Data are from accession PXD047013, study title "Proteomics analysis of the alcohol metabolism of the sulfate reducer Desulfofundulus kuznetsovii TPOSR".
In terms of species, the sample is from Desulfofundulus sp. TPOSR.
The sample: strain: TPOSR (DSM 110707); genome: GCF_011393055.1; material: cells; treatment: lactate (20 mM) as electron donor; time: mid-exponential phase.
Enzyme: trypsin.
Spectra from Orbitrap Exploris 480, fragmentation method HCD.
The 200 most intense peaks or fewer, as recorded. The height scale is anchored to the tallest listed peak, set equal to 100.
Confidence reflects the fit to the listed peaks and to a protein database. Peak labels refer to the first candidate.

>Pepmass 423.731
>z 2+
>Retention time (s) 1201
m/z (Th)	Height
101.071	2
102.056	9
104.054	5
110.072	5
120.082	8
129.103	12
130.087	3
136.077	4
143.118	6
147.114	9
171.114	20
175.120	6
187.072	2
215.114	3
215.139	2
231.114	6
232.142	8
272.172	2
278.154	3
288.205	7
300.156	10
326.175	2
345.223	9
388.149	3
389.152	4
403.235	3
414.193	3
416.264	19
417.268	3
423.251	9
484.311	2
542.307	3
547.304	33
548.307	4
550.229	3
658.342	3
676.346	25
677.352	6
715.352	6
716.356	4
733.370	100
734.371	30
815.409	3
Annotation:
ion	m/z
immonium E	102.056
immonium M	104.054
a2	143.118
b2	171.114
y1	175.120
internal GE	187.072
y2-NH3	215.114
y2	232.142
b3	300.156
y3	345.223
internal GEMA	389.152
y4	416.264
y4 M+1	417.268
y5	547.304
y5 M+1	548.307
y6-H2O	658.342
y6	676.346
y6 M+1	677.352
y7-H2O	715.352
y7-H2O M+1	716.356
y7	733.370
y7 M+1	734.371
Possible peptides:
1) IGEMALGR - 99%
Theoretical neutral mass: 845.4429 Da | Intensity explained: 77% | Cleavages seen: 7 of 7 | Precursor neutral mass: 845.447 Da